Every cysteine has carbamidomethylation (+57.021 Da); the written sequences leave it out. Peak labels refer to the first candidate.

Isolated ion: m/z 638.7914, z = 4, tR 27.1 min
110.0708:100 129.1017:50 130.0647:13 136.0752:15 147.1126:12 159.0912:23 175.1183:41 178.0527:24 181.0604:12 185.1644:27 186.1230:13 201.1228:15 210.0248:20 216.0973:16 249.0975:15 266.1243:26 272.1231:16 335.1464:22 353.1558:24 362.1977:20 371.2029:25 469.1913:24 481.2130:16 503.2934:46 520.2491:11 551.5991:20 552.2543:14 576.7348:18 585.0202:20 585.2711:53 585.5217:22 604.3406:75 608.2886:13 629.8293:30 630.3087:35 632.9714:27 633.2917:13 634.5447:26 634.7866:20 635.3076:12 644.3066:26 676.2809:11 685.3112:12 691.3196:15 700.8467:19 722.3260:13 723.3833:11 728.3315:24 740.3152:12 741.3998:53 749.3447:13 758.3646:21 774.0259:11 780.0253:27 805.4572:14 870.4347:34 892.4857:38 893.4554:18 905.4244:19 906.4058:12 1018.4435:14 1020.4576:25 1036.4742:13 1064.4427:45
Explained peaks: 110.0708: imm. H, 159.0912: imm. W, 175.1183: y1, 201.1228: int. LS, 216.0973: b2, 266.1243: int. QH, 335.1464: b3-H2O, 353.1558: b3, 362.1977: y6-H2O^2+, 371.2029: y6^2+, 481.2130: b4, 503.2934: y4, 520.2491: y8-NH3^2+, 551.5991: y14^3+, 552.2543: b5, 576.7348: b11^2+, 585.0202: y21^4+, 585.2711: y21^4+ 13C, 585.5217: y21^4+ 13C2, 604.3406: y5, 635.3076: y11-H2O^2+, 644.3066: y11^2+, 691.3196: y19^3+, 700.8467: y12^2+, 723.3833: y6-H2O, 740.3152: b15-NH3^2+, 741.3998: y6, 758.3646: y13^2+, 870.4347: y7, 1036.4742: y19^2+
First choice: SQHQASSSSHDLSGSWEHTSLQR [firm]
Mods: none | Theoretical neutral mass: 2551.1436 Da | Precursor mass error: -2.8 ppm | Intensity explained: 54% | Cleavages seen: 13 of 22 | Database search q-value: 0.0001 | From protein: Protein Shroom2 (Shroom2, A2ALU4) | Location: 145-167 | Protein's organism: Mus musculus

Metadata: The sample is from Mus musculus. Conditions of this sample: material: keratinocytes; genotype: Cre-inducible TurboID-MAP3K1 transgenic. Proteins were cut into peptides with trypsin. Fragment spectra were generated by HCD and measured on Orbitrap Eclipse.